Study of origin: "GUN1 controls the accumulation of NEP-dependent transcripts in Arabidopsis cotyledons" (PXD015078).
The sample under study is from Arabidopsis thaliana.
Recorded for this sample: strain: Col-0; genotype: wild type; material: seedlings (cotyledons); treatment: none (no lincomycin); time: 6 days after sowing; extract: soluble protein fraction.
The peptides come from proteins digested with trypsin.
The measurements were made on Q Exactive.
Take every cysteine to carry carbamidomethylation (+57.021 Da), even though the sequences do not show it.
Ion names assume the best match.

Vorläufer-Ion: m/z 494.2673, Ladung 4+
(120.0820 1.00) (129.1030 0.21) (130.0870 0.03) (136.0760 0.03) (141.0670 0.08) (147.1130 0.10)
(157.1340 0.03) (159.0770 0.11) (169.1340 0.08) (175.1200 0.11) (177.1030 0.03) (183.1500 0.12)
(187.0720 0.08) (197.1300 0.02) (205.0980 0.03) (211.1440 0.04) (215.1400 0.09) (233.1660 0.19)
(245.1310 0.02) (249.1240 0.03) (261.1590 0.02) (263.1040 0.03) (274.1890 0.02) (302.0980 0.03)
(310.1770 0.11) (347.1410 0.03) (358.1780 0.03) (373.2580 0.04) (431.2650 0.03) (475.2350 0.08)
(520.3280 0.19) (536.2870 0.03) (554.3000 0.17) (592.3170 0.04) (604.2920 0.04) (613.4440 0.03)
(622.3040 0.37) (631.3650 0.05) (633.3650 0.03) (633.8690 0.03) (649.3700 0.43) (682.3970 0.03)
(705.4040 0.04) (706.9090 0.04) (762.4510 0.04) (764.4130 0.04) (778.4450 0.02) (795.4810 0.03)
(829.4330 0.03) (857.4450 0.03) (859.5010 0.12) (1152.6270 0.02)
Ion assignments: 147.1130 [y1+ +K], 310.1770 [y2+ +Y], 554.3000 [y4+ +PF], 682.3970 [y5+ +K], 795.4810 [y6+ +L], 1152.6270 [y9+ +NDK], 633.3650 [y10++ +L], 706.9090 [y11++ +F], 764.4130 [y12++ +D], 857.4450 [y14++ +GE], 261.1590 [b2+ +IF], 129.1030 [y1-H2O+], 130.0870 [y1-NH3+], 536.2870 [y4-H2O+], 778.4450 [y6-NH3+], 233.1660 [a2+], 302.0980 [internal GED], 120.0820 [immonium F], 136.0760 [immonium Y], 633.8690 [y10++ iso1]
Candidates: {"IFGEDFLNDKLKPFYK": 0.99}
Elemental formula: C96H140N20O25; Monoisotopic mass: 1973.0299 Da; Share of listed intensity explained: 46%